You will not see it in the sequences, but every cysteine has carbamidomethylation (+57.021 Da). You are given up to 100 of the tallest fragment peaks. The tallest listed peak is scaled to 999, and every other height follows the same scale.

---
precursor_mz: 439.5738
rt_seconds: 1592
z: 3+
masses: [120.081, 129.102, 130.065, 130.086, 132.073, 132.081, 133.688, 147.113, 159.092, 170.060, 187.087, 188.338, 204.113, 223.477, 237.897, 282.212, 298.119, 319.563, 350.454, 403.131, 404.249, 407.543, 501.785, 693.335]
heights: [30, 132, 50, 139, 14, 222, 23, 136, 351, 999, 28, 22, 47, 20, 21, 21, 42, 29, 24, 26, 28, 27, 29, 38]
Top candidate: WYKEAHVAKGK, toss-up
Measured neutral mass: 1315.700 Da
Fragment annotation: [(129.102, "y1-H2O+"), (130.086, "y1-NH3+"), (147.113, "y1+"), (159.092, "imm(W)")]

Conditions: The sample was taken from Homo sapiens. Enzyme: trypsin. Frag. method: HCD.